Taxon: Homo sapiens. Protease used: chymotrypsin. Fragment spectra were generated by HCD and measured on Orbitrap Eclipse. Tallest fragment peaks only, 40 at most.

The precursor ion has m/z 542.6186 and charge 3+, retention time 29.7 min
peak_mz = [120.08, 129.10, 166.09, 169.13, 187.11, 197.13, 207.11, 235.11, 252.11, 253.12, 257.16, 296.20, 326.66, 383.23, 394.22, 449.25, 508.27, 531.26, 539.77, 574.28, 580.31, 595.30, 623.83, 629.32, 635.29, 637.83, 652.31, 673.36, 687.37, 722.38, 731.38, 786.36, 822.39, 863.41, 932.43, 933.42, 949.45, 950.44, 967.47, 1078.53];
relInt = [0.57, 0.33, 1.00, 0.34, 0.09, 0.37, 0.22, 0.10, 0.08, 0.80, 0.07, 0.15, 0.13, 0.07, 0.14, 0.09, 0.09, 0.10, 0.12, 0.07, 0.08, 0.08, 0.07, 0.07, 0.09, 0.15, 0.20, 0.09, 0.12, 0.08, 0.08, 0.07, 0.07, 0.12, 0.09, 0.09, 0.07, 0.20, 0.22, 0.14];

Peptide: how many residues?
Peptide length = 15 residues.

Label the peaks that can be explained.
ion	m/z
b2-H2O²⁺	120.08
y1	166.09
int PV-CO	169.13
int VS	187.11
int PV	197.13
y2-H2O	235.11
int HN	252.11
y2	253.12
b2	257.16
int PVV	296.20
b6²⁺	326.66
int PVVS	383.23
b3	394.22
b4	508.27
b10-NH3²⁺	531.26
b10²⁺	539.77
b5	595.30
b12-NH3²⁺	629.32
b6-NH3	635.29
b12²⁺	637.83
b6	652.31
b13²⁺	687.37
b8	863.41
b9-H2O	932.43
b9-NH3	933.42
b9	950.44
b10	1078.53

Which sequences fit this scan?
KQHNSGPNSKPVVSF
Est. probability: 0.99

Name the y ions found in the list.
y1 and y2.

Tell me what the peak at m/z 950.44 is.
m/z 950.44 corresponds to b9, i.e. the first 9 residues (KQHNSGPNS), charge 1+.

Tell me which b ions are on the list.
b2, b3, b4, b5, b6, b8, b9, b10, b12 and b13.

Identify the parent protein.
Succinate--CoA ligase [ADP/GDP-forming] subunit alpha, mitochondrial (SUCLG1, P53597), residues 271 to 285.